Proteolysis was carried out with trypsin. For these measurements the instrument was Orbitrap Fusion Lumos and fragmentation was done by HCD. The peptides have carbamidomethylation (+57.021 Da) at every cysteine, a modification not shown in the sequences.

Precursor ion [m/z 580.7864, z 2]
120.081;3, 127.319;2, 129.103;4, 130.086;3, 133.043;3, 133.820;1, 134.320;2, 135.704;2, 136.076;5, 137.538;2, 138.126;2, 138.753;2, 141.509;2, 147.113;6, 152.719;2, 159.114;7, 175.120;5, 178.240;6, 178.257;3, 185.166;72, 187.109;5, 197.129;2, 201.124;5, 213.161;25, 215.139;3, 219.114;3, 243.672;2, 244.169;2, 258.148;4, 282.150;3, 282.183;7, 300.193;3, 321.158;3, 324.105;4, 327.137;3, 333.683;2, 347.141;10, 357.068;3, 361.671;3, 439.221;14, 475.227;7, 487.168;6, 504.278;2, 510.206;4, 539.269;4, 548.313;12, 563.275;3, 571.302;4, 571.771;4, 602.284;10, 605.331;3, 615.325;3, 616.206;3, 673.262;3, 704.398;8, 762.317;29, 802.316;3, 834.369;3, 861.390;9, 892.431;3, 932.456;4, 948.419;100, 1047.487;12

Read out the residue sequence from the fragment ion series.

For precursor m/z 580.7864 and charge 2+: neutral mass 1159.558 Da.

y series | from C-terminus | start H2O + H+ (19.018):
y1 147.113: +128.095 = K
y3 439.221: +292.108 = a gap that fits E + Y (order open)
y4 602.284: +163.063 = Y
y5 762.317: +160.033 = C(+57.02)
y6 861.390: +99.073 = V
y7 948.419: +87.029 = S
y8 1047.487: +99.068 = V
Between the last y ion and the whole peptide (MH+): 113.08 = L/I

b ladder from the N-terminus, baseline proton = 1.007:
b2 213.161: +212.154 = a gap that fits L/I + V (order open)
b3 300.193: +87.032 = S

That gives LVSVCY[292.108 Da]K; these steps do not settle the rest. L is written for L/I.

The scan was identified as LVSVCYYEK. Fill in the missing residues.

292.108: YE, 292.106 by calculation
The whole peptide comes to 1159.558 Da, against 1159.558 measured.

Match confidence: 0.99
Explained peaks: {"147.113": "y1", "439.221": "y3", "602.284": "y4", "762.317": "y5", "861.390": "y6", "948.419": "y7", "1047.487": "y8", "213.161": "b2", "300.193": "b3", "129.103": "y1-H2O", "130.086": "y1-NH3", "258.148": "y2-H2O", "282.183": "b3-H2O", "185.166": "a2", "159.114": "int. VS-CO", "187.109": "int. VS", "324.105": "int. CY", "327.137": "int. YY", "347.141": "int. SVC", "487.168": "int. CYY", "510.206": "int. SVCY", "616.206": "int. CYYE", "133.043": "imm. C(cam)", "136.076": "imm. Y"}